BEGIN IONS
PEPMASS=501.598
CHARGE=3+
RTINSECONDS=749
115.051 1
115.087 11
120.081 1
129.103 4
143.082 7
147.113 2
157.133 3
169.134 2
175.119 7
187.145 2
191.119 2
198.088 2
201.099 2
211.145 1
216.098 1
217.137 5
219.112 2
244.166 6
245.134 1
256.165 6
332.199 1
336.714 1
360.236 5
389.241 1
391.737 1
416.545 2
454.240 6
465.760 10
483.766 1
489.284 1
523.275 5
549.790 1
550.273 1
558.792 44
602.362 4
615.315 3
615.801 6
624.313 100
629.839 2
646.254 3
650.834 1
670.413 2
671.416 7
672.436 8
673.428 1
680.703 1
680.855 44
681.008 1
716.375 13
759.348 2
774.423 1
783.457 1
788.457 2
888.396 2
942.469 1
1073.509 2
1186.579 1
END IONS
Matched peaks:
175.119	y1
360.236	y3
489.284	y4
602.362	y5
465.760	y8++
523.275	y9++
558.792	y10++
624.313	y11++
416.545	y11+++
680.855	y12++
454.240	y12+++
716.375	y13++
143.082	b2
256.165	b3
549.790	y10-H2O++
615.801	y11-NH3++
115.087	a2
217.137	int IM-CO
245.134	int IM
Likeliest peptide: AAIMADRGDLEGKR, secure, 99%
Modifications: none; Elemental formula: C61H107N21O21S; Calculated mass: 1501.7671 Da; Cleavages seen: 10 of 13; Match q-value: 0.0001; Organism: Methanococcus maripaludis; Neutral mass: 1501.772 Da

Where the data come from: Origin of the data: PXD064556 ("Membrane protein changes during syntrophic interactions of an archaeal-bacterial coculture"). Species in the dataset: Nitratidesulfovibrio vulgaris str. Hildenborough and Methanococcus maripaludis S2. The sample: treatment: monoculture; material: whole cells; medium: CCMA medium, anaerobic, 37 °C; time: stationary phase. The enzyme used for digestion was trypsin. The spectra come from Orbitrap Exploris 480, and fragmentation was by HCD.